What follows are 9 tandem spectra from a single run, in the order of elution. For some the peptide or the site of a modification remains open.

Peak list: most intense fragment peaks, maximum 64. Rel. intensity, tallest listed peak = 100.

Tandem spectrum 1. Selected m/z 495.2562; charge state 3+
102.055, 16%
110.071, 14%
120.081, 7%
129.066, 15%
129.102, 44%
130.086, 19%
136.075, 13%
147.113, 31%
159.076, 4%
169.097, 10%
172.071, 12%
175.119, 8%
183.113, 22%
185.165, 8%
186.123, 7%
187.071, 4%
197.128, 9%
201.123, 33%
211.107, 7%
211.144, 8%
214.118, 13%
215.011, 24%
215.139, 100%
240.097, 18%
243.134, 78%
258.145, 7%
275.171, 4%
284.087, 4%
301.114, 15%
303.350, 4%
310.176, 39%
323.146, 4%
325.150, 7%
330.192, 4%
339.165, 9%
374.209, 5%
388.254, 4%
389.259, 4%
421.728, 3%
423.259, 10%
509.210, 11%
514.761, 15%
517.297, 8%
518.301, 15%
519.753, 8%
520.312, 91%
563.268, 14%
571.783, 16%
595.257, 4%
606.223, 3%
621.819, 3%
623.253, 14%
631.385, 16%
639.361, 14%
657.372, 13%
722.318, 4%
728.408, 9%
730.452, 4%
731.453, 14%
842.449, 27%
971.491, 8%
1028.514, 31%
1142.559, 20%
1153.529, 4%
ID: not identified

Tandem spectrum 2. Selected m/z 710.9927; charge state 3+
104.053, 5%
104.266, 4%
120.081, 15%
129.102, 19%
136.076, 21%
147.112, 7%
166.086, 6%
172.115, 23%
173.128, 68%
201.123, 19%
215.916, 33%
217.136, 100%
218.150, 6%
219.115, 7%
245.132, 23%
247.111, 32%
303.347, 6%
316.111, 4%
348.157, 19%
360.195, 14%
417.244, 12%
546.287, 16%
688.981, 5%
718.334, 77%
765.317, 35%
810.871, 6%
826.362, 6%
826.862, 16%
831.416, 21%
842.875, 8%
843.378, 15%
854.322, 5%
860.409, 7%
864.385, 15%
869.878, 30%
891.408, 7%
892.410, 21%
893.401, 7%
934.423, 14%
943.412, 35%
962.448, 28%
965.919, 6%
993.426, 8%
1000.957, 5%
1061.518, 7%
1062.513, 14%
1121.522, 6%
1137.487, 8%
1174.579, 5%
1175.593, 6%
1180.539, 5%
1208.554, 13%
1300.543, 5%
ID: MLFSGEEQSKEVGAC(cam)SGGEK with an M+1 precursor
Match probability: 90%
Fragment annotation:
- a_2, 217.136
- y_8, 765.317
- y_18 2+, 943.412
- y_17 2+, 869.878
- b_2, 245.132
- y_1-H2O, 129.102
- y_16 2+ M+1, 826.862
- F immonium, 120.081
- y_9, 864.385
- y_12, 1208.554
- y_10, 993.426
- y_1, 147.112
- y_11, 1121.522
- y_16 2+, 826.362
- M immonium, 104.053
- int(GEE), 316.111

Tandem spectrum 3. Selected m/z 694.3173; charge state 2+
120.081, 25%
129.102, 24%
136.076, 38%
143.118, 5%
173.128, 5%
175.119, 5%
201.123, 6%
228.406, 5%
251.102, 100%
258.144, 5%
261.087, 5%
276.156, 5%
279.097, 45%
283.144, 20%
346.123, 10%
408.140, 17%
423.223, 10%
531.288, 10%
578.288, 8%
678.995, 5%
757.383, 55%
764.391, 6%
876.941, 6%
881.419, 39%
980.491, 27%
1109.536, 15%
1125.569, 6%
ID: DYEVS(fo)ETIFEK
Match probability: 45%
Alternative assignments: DYEVSET(fo)IFEK (prob. 40%)
Fragment annotation (top candidate):
- a_2, 251.102
- b_2, 279.097
- y_7, 881.419
- Y immonium, 136.076
- y_8, 980.491
- F immonium, 120.081
- y_1-H2O, 129.102
- b_3, 408.140
- y_9, 1109.536
- int(S(fo)ET), 346.123
- y_3, 423.223
- b_2-H2O, 261.087
- y_2, 276.156
- y_2-H2O, 258.144

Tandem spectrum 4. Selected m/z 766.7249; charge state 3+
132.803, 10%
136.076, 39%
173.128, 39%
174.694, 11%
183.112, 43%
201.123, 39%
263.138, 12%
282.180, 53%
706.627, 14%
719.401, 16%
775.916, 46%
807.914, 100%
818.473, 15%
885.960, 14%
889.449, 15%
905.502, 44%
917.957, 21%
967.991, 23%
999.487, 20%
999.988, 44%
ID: VTVYGYPM(ox)GGHTISVSTGIVSR with an M+1 precursor
Match probability: 80%
Alternative assignments: something else (prob. 20%)
Fragment annotation:
- y_16 2+, 807.914
- b_3-H2O, 282.180
- y_16-CH4SO 2+, 775.916
- y_19 2+ M+1, 999.988
- y_9, 905.502
- b_2-H2O, 183.112
- Y immonium, 136.076
- a_2, 173.128
- b_2, 201.123
- y_18 2+, 917.957
- y_19 2+, 999.487
- y_7, 719.401
- y_17 2+, 889.449
- y_8, 818.473
- y_18-CH4SO 2+, 885.960
- int(VY), 263.138

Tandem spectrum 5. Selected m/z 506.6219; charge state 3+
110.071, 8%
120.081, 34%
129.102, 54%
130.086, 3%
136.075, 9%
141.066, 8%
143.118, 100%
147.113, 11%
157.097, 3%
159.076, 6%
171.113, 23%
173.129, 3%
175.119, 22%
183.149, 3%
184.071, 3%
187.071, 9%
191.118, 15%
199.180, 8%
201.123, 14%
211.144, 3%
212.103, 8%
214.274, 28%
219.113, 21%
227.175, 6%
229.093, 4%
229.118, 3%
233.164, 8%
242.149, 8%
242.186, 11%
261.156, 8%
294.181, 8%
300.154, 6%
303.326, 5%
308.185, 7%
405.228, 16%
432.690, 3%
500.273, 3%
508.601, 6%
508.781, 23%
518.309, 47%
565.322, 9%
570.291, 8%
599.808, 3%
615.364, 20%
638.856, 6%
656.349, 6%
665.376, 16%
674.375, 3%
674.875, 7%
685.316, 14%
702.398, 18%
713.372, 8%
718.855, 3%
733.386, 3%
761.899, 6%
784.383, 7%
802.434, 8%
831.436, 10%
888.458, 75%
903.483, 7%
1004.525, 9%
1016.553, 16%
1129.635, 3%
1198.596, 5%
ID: GIAFLKGE(me)GP(ox)LMVR
Match probability: 40%
Alternative assignments: GIAFLKGE(me)GPLM(ox)VR (prob. 5%); something else (prob. 55%)
Fragment annotation (top candidate):
- a_2, 143.118
- y_8, 888.458
- y_4, 518.309
- F immonium, 120.081
- b_2, 171.113
- y_9 2+, 508.781
- y_1, 175.119
- int(AF), 219.113
- y_3, 405.228
- y_9, 1016.553
- y_12-H2O 2+, 665.376
- int(AF-CO), 191.118
- int(LK), 242.186
- y_7, 831.436
- y_10 2+, 565.322
- b_3, 242.149
- y_11 2+, 638.856
- y_12 2+, 674.375
- y_10, 1129.635

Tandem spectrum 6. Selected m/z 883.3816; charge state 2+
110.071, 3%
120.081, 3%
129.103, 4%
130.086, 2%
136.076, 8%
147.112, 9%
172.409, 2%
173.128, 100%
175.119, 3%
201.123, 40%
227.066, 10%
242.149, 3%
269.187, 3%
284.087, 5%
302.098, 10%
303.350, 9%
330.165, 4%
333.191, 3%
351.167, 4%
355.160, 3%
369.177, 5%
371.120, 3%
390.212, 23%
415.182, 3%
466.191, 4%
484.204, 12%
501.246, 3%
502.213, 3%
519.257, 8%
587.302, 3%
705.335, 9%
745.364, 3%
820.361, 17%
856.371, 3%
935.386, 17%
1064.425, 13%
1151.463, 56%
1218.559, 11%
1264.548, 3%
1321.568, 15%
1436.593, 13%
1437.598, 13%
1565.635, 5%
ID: no confident match

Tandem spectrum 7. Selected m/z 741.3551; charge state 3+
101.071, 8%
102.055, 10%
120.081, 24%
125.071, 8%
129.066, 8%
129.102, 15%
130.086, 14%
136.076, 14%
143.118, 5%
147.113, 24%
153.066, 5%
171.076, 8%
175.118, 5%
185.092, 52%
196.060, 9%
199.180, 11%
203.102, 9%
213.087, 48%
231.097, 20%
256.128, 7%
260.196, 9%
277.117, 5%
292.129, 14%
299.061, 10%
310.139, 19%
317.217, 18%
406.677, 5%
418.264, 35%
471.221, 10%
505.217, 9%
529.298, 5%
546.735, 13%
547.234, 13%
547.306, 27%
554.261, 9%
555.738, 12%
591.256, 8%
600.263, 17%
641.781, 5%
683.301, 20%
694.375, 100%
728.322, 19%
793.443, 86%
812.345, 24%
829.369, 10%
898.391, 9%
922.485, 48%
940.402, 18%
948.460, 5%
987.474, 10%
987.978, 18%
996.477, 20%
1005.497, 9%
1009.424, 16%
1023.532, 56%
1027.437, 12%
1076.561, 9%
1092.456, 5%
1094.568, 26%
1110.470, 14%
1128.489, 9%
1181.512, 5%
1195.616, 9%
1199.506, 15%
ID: DPPAFEDQ(-nh3)STKTEVFETGIK
Match probability: 35%
Alternative assignments: something else (prob. 65%)
Fragment annotation:
- y_6, 694.375
- y_7, 793.443
- y_9, 1023.532
- a_2, 185.092
- y_8, 922.485
- b_2, 213.087
- y_4, 418.264
- y_5, 547.306
- y_1, 147.113
- F immonium, 120.081
- int(TE), 231.097
- y_18-H2O 2+, 996.477
- b_3, 310.139
- y_3, 317.217
- b_11 2+, 600.263
- y_1-H2O, 129.102
- y_1-NH3, 130.086
- b_3-H2O, 292.129
- E immonium, 102.055
- b_15-H2O 2+, 829.369
- y_2, 260.196
- int(TE-CO), 203.102
- b_11-H2O 2+, 591.256
- int(FE), 277.117
- b_11-H2O, 1181.512
- b_12-H2O 2+, 641.781
- y_5-H2O, 529.298

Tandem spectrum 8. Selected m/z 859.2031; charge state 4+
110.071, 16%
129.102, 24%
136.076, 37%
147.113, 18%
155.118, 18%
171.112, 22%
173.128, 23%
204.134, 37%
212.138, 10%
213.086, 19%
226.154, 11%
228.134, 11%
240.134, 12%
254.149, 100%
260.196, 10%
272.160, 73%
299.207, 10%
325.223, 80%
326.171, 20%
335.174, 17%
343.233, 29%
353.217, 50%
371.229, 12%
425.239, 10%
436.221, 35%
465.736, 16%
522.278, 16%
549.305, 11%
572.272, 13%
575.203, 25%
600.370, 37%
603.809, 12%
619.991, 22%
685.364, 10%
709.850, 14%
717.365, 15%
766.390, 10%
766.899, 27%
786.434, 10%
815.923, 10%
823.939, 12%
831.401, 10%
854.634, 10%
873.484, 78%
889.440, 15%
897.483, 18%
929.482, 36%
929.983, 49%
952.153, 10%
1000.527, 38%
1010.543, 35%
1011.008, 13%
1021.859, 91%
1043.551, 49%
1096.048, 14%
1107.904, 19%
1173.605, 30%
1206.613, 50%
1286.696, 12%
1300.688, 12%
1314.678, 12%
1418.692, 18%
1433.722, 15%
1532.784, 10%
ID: unknown

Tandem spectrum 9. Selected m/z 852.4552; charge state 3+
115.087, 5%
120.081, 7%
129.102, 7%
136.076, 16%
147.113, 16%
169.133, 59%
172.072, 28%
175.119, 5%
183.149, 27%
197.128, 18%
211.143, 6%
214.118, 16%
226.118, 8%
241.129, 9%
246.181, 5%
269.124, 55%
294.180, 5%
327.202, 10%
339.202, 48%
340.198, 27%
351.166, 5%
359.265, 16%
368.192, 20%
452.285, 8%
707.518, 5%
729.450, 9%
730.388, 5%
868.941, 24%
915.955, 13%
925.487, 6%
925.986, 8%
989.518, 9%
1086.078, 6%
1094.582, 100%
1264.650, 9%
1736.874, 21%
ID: GNPVPIQLPIGAEENFQGVVDLVK + a sodium ion in place of a proton (+21.982 Da) (site open)
Match probability: 40%
Alternative assignments: something else (prob. 60%)
Fragment annotation:
- y_20 2+, 1094.582
- int(PV-CO), 169.133
- b_3, 269.124
- int(PIQ), 339.202
- b_2, 172.072
- int(PI-CO), 183.149
- a_4, 340.198
- y_16 2+, 868.941
- y_16, 1736.874
- b_4, 368.192
- int(PV), 197.128
- y_3, 359.265
- y_1, 147.113
- y_7, 729.450
- y_18 2+, 989.518
- a_3, 241.129
- int(PIQL), 452.285
- y_17 2+ M+1, 925.986
- F immonium, 120.081
- y_1-H2O, 129.102
- int(PI), 211.143
- y_20-NH3 2+, 1086.078
- y_17 2+, 925.487
- b_4-NH3, 351.166
- int(PVP), 294.180
- y_2, 246.181

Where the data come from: Recorded for this sample: organism: microbial mat metagenome (Epsilon- and Gammaproteobacteria); material: filamentous microbial biofilm; setting: shallow-water marine gas vent, about 3 m depth; extract: total protein, Laemmli buffer and urea, in-gel trypsin digest; method: label-free nanoLC-MS/MS, C18, Q Exactive HF, data-dependent acquisition. The peptides come from proteins digested with trypsin.